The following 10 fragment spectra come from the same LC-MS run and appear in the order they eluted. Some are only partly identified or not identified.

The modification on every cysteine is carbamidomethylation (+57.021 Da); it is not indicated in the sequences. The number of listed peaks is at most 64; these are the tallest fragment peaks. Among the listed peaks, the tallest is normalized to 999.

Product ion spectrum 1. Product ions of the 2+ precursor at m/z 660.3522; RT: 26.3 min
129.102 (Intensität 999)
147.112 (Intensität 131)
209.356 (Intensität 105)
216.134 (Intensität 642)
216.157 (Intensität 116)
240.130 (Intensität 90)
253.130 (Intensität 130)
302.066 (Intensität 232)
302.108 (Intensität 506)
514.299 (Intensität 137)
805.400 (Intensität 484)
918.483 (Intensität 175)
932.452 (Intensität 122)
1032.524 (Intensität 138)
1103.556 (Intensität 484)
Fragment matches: [(147.112, "y1 +K"), (805.400, "y7"), (918.483, "y8 +L"), (1032.524, "y9 +N"), (1103.556, "y10 +A"), (216.134, "b2 +SK"), (514.299, "b5 +ANL"), (129.102, "y1-18")]
Candidates:
  SKANLSSENQIK via the M+1 peak: fairly high
Modifications: none
Calculated mass: 1317.6888 Da
Intensity explained: 71%
Taxon: Liquorilactobacillus hordei

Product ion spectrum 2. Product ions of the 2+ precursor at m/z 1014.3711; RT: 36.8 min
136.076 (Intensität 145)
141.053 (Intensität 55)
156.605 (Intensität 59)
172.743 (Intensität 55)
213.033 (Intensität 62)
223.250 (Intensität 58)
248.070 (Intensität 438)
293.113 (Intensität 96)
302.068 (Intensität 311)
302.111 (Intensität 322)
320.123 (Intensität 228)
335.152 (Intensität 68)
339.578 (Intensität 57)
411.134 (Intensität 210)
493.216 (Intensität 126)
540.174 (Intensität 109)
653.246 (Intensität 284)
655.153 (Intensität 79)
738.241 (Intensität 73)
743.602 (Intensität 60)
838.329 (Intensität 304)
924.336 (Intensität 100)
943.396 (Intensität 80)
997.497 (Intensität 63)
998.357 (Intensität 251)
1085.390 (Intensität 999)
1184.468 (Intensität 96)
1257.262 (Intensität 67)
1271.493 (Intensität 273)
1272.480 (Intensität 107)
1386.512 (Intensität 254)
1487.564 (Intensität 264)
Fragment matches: [(335.152, "y2 +CR"), (493.216, "y4 +GT"), (653.246, "y5 +C"), (838.329, "y7 +GQ"), (998.357, "y8 +C"), (1085.390, "y9 +S"), (1184.468, "y10 +V"), (1271.493, "y11 +S"), (1386.512, "y12 +D"), (1487.564, "y13 +T"), (248.070, "b2 +SC"), (411.134, "b3 +Y"), (540.174, "b4 +E"), (738.241, "b6-18"), (924.336, "b8-18"), (293.113, "int. YE"), (136.076, "immonium Y")]
Candidates:
  SCYETDSVSCGQCGTCR via the M+1 peak: high
Modifications: only the fixed ones
Calculated mass: 2025.7285 Da
Intensity explained: 71%
Taxon: Liquorilactobacillus hordei

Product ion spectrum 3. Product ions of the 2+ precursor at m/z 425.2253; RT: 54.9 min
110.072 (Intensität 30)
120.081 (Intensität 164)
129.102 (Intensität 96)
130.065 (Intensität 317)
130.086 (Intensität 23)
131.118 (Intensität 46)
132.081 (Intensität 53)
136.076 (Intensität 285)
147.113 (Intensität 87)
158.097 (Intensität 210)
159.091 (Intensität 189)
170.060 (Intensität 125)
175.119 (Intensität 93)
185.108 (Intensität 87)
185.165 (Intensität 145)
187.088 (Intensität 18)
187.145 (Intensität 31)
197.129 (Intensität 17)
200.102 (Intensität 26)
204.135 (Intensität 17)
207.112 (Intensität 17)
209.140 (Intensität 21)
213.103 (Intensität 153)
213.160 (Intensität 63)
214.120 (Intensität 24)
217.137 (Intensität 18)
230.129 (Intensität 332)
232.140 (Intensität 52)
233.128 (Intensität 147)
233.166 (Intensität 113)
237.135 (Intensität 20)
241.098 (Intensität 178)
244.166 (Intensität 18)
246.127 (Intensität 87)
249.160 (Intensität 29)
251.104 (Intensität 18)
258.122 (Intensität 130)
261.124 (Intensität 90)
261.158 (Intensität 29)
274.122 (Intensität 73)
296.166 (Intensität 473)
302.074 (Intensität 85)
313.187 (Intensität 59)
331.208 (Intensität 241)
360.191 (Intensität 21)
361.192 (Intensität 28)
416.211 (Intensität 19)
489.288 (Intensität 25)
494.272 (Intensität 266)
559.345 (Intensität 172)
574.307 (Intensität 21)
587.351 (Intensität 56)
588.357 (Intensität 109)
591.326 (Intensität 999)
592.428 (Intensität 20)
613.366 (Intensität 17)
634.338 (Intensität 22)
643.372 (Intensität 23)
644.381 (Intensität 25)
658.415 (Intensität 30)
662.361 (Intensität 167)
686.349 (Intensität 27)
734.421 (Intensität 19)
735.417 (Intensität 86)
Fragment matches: [(175.119, "y1 +R"), (232.140, "y2 +G"), (331.208, "y3 +V"), (494.272, "y4 +Y"), (591.326, "y5 +P"), (296.166, "y5^2+"), (662.361, "y6 +A"), (258.122, "b2 +WA"), (230.129, "a2"), (416.211, "precursor-17^2+"), (233.128, "int. PY-28"), (261.124, "int. PY"), (360.191, "int. PYV"), (136.076, "immonium Y"), (159.091, "immonium W")]
Candidates:
  WAPYVGR via the M+1 peak: high
Modifications: none
Calculated mass: 847.4341 Da
Intensity explained: 52%
Taxon: Liquorilactobacillus hordei

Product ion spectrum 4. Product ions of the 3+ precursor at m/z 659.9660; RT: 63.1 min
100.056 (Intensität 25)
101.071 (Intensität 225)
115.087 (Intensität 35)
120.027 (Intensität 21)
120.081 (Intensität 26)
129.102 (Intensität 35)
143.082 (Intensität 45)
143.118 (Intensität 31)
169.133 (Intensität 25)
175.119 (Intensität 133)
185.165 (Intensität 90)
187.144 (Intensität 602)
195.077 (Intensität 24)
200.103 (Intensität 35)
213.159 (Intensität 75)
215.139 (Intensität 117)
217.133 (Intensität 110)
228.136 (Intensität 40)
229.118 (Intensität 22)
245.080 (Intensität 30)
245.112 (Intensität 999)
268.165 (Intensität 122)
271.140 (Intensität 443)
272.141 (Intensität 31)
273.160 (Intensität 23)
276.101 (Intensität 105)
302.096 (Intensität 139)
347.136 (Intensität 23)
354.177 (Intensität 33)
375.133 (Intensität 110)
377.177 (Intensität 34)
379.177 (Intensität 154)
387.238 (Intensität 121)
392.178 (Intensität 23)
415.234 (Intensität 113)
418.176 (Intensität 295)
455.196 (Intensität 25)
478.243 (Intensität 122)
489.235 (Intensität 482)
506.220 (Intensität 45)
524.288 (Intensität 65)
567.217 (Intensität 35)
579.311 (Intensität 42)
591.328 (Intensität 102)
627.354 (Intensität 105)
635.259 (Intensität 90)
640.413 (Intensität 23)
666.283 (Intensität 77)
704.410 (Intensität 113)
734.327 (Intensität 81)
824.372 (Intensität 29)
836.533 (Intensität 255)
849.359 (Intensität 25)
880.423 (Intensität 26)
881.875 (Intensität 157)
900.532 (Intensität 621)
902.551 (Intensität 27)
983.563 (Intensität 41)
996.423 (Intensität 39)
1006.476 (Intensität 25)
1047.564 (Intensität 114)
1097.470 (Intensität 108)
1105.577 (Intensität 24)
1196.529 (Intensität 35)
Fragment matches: [(175.119, "y1 +R"), (377.177, "y3 +SD"), (506.220, "y4 +E"), (635.259, "y5 +E"), (734.327, "y6 +V"), (849.359, "y7 +D"), (996.423, "y8 +F"), (1097.470, "y9 +T"), (1196.529, "y10 +V"), (824.372, "y14^2+"), (881.875, "y15^2+ +D"), (215.139, "b2 +TL"), (880.423, "b8"), (272.141, "y2-18"), (187.144, "a2"), (302.096, "int. DEG"), (101.071, "immonium Q"), (120.081, "immonium F")]
Candidates:
  TLDEGQHVTFDVEESDR via the M+1 peak: high
Modifications: none
Calculated mass: 1975.8759 Da
Intensity explained: 26%
Taxon: Liquorilactobacillus hordei

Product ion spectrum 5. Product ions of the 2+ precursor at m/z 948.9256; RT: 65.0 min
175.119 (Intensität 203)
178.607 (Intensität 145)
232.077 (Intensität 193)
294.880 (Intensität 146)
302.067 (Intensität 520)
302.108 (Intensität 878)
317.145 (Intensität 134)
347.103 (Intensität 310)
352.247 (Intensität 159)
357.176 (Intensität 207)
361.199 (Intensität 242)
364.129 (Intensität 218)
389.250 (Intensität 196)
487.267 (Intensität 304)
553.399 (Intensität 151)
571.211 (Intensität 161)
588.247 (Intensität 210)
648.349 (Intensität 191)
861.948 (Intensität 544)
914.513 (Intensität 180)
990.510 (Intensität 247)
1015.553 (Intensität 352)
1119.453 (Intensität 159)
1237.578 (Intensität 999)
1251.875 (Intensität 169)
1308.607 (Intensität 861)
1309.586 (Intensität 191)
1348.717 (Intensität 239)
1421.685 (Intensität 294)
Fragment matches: [(175.119, "y1 +R"), (389.250, "y3 +TI"), (648.349, "y5 +MQ"), (990.510, "y8 +DVQ"), (1237.578, "y10 +SC"), (1308.607, "y11 +A"), (1421.685, "y12 +L"), (232.077, "b2 +CA"), (347.103, "b3 +D"), (588.247, "b5 +QL"), (571.211, "b5-17"), (357.176, "int. DQL")]
Candidates:
  CADQLASCDVQMQTIR via the M+1 peak: high
Modifications: only the fixed ones
Calculated mass: 1894.8336 Da
Intensity explained: 46%
Taxon: Liquorilactobacillus hordei

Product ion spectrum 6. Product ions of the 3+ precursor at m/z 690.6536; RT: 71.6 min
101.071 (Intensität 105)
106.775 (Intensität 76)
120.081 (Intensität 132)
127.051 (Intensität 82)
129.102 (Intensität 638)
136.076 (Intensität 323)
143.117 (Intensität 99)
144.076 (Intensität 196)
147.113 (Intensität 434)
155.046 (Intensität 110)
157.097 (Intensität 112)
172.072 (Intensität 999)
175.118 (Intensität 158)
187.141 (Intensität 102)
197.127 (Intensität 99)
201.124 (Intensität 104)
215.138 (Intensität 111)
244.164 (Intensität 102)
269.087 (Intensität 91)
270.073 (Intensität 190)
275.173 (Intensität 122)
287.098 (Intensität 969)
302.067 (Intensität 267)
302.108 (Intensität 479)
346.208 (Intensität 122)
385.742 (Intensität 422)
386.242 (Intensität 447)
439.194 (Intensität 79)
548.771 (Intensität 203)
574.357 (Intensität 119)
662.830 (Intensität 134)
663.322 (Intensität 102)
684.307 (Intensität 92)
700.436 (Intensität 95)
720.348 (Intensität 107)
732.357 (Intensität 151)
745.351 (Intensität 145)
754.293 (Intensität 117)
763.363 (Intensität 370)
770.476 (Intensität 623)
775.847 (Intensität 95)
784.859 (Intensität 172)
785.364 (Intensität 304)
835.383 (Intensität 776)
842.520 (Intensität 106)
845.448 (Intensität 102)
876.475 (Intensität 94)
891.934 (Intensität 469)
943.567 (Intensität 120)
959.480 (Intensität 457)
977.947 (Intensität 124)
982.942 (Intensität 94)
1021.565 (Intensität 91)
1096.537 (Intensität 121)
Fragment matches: [(147.113, "y1 +K"), (275.173, "y2 +Q"), (346.208, "y3 +A"), (732.357, "y6 +EEQ"), (845.448, "y7 +L"), (959.480, "y8 +N"), (1096.537, "y9 +H"), (548.771, "y9^2+"), (662.830, "y11^2+ +DL"), (720.348, "y12^2+ +D"), (784.859, "y13^2+ +E"), (835.383, "y14^2+ +T"), (891.934, "y15^2+ +L"), (977.947, "y17^2+ +GD"), (172.072, "b2 +NG"), (287.098, "b3 +D"), (129.102, "y1-18"), (775.847, "y13-18^2+"), (155.046, "b2-17"), (269.087, "b3-18"), (270.073, "b3-17"), (144.076, "a2"), (684.307, "precursor-18^3+"), (197.127, "int. LT-18"), (215.138, "int. LT"), (101.071, "immonium Q"), (785.364, "y13^2+ M+1")]
Candidates:
  NGDLTEDDLHNLEEQAQK via the M+1 peak: high
Modifications: none
Calculated mass: 2067.9345 Da
Intensity explained: 60%
Taxon: Liquorilactobacillus hordei

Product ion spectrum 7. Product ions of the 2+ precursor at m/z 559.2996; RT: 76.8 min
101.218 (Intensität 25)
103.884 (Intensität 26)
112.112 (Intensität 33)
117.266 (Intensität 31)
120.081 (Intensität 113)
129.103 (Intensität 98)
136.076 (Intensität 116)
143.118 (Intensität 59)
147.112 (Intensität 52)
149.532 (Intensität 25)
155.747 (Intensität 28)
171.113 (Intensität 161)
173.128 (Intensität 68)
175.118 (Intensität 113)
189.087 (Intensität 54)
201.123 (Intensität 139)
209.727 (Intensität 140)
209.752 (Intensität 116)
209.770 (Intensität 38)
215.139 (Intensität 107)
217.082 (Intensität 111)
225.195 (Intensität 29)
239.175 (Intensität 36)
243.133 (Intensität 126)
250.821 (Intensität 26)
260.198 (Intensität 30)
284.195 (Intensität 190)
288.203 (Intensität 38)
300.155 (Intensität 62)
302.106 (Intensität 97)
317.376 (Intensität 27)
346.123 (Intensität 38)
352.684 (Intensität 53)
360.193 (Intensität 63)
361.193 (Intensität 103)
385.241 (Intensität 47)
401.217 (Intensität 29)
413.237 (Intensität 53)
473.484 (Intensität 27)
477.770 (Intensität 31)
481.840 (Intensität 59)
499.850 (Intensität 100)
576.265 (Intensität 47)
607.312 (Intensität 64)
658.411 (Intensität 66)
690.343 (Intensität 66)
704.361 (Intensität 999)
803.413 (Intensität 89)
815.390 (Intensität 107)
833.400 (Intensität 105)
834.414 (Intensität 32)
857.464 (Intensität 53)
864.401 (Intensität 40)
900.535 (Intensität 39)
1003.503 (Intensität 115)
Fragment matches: [(147.112, "y1 +K"), (607.312, "y5"), (704.361, "y6 +P"), (352.684, "y6^2+"), (833.400, "y7 +E"), (1003.503, "y9 +GL"), (171.113, "b2 +LG"), (284.195, "b3 +L"), (413.237, "b4 +E"), (129.103, "y1-18"), (815.390, "y7-18"), (143.118, "a2"), (385.241, "a4"), (189.087, "int. SE-28"), (215.139, "int. LE-28"), (217.082, "int. SE"), (243.133, "int. LE"), (300.155, "int. GLE"), (120.081, "immonium F")]
Candidates:
  LGLEPPFSEK via the M+1 peak: high
Modifications: none
Calculated mass: 1115.5863 Da
Intensity explained: 56%
Taxon: Liquorilactobacillus hordei

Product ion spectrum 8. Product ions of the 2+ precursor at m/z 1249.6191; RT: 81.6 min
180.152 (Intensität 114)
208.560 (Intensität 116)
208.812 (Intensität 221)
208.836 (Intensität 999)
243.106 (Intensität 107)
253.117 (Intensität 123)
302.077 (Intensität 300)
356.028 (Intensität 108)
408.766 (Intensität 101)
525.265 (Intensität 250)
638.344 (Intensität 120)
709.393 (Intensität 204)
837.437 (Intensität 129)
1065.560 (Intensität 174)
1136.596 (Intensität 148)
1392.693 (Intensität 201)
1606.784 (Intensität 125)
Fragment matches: [(525.265, "y4"), (638.344, "y5 +I"), (709.393, "y6 +A"), (837.437, "y7 +Q"), (1065.560, "y9 +DL"), (1136.596, "y10 +A"), (1392.693, "y12 +QQ")]
Candidates:
  ASNQSLQYNVQQADLQAINTYK via the M+1 peak: medium
  ASNQSLQYN[Deamidated]VQQADLQAINTYK: very low
Taxon: Liquorilactobacillus hordei

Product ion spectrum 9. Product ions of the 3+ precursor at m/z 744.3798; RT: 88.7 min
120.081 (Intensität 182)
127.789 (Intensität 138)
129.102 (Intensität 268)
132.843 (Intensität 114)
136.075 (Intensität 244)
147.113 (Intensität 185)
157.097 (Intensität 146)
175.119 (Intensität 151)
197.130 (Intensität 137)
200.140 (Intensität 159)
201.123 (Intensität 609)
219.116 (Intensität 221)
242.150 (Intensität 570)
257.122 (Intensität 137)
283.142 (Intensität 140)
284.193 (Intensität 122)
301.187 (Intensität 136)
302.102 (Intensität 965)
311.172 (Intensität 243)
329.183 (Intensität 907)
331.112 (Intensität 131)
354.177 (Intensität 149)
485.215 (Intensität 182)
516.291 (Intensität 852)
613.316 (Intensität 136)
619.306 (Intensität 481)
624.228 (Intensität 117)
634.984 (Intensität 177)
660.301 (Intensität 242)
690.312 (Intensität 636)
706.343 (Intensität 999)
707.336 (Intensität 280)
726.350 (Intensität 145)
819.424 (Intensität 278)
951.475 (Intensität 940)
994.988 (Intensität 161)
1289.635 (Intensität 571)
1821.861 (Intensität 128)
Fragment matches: [(147.113, "y1 +K"), (619.306, "y6"), (706.343, "y7 +S"), (819.424, "y8 +L"), (1289.635, "y12"), (951.475, "y18^2+"), (994.988, "y19^2+ +S"), (242.150, "b3 +AGL"), (329.183, "b4 +S"), (129.102, "y1-18"), (311.172, "b4-18"), (301.187, "a4"), (201.123, "int. LS"), (257.122, "int. ANA"), (283.142, "int. PAN"), (354.177, "int. PANA"), (485.215, "int. PANAM"), (613.316, "int. PANAMK")]
Candidates:
  AGLSPANAMKPMELLSGGEQTK via the M+1 peak: fairly high
Modifications: none
Calculated mass: 2229.1133 Da
Intensity explained: 57%
Taxon: Liquorilactobacillus hordei

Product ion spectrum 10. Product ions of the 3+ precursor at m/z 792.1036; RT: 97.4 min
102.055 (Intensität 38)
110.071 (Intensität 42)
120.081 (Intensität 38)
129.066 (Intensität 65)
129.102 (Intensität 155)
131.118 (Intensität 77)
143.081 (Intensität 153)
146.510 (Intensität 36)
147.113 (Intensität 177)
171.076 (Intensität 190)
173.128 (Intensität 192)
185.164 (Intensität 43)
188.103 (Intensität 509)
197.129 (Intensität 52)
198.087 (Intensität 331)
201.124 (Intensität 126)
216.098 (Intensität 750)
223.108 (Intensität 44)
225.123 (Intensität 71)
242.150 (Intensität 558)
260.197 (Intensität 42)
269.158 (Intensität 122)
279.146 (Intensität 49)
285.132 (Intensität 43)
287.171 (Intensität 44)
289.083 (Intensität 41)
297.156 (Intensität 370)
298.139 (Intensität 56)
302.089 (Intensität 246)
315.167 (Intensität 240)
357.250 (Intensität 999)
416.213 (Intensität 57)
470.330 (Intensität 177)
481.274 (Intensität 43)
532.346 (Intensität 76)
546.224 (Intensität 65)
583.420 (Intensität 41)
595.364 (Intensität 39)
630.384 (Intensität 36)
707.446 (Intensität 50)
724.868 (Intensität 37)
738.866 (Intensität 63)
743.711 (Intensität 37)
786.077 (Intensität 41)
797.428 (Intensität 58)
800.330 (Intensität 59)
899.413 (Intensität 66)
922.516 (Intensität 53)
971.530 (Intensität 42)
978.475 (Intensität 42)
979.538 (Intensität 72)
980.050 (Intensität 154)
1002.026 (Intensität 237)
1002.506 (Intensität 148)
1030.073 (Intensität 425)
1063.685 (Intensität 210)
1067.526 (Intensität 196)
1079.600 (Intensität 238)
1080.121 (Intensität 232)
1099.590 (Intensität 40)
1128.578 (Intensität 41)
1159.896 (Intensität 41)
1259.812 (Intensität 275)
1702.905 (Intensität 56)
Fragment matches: [(147.113, "y1 +K"), (260.197, "y2 +L"), (357.250, "y3 +P"), (470.330, "y4 +I"), (583.420, "y5 +L"), (1063.685, "y10"), (532.346, "y10^2+"), (1259.812, "y12 +PV"), (922.516, "y17^2+"), (979.538, "y18^2+ +N"), (1030.073, "y19^2+ +T"), (1079.600, "y20^2+ +V"), (216.098, "b2 +NT"), (315.167, "b3 +V"), (416.213, "b4 +T"), (129.102, "y1-18"), (198.087, "b2-18"), (297.156, "b3-18"), (298.139, "b3-17"), (188.103, "a2"), (287.171, "a3"), (173.128, "int. TV-28"), (197.129, "int. PV"), (201.124, "int. TV"), (285.132, "int. FH"), (481.274, "int. PGNIV"), (102.055, "immonium E"), (110.071, "immonium H"), (120.081, "immonium F")]
Candidates:
  NTVTNNGEFHPVPGNIVLIPLK via the M+1 peak: high
Modifications: none
Calculated mass: 2372.2852 Da
Intensity explained: 63%
Taxon: Liquorilactobacillus nagelii

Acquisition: Label-free proteomics of water kefir lactic acid bacteria (Lactobacillus nagelii and Lactobacillus hordei) grown alone or in co-culture with Saccharomyces cerevisiae, to predict metabolic exchange between bacteria and yeast. Cultures were grown in water kefir medium for 10 h in triplicate; this dataset holds a single-culture L. hordei run. The sample: organism: Liquorilactobacillus hordei; strain: TMW 1.1822; material: whole culture cells; treatment: none (single culture); time: 10 hour; medium: water kefir medium. Protein cleavage by trypsin. Tandem mass spectra were obtained on Q Exactive HF by means of HCD fragmentation.